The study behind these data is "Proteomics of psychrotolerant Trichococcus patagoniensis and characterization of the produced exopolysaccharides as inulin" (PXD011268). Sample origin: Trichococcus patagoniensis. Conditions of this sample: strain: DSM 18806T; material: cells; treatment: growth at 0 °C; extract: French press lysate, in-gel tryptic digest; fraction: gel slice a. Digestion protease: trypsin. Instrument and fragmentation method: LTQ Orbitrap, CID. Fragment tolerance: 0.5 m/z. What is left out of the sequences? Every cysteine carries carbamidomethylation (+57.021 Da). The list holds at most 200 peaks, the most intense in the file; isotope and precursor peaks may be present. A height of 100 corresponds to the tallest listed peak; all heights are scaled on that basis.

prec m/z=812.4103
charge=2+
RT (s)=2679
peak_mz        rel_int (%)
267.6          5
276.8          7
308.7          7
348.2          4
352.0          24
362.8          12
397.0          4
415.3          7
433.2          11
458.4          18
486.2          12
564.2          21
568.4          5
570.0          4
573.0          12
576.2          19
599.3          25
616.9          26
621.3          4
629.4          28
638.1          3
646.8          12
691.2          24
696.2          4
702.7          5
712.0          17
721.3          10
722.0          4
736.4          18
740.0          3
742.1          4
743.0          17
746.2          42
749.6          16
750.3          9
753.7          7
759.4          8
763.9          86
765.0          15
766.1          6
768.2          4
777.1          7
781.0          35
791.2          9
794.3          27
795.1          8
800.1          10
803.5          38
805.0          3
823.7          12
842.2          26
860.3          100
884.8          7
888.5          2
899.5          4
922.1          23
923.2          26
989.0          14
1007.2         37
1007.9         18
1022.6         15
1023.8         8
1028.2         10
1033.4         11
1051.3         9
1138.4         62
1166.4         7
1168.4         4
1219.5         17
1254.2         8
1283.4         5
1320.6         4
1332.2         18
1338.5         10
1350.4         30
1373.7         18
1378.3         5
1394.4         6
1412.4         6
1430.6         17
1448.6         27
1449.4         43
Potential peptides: {"TLAEAMFGTEDALVR": 0.99}
Modifications: none
Matched intensity: 45%
From protein: ATP-dependent Clp protease ATP-binding subunit ClpC (C8U37_12244, A0A2T5IC84)
Organism: Trichococcus patagoniensis
Stretches of unproven order: T1-A3, E4-A5, G8-T9, A12-L13
Fragment matches:
| m/z | ion |
|---|---|
| 397.0 | b4-H2O+ |
| 486.2 | b5+ |
| 573.0 | y5+ |
| 616.9 | b6+ |
| 746.2 | b7-H2O+ |
| 763.9 | b7+ |
| 765.0 | b7+ isotope |
| 803.5 | prec-H2O++ |
| 842.2 | y8-H2O+ |
| 860.3 | y8+ |
| 922.1 | b9+ |
| 1007.2 | y9+ |
| 1033.4 | b10-H2O+ |
| 1051.3 | b10+ |
| 1138.4 | y10+ |
| 1166.4 | b11+ |
| 1338.5 | y12+ |
| 1350.4 | b13+ |
| 1449.4 | b14+ |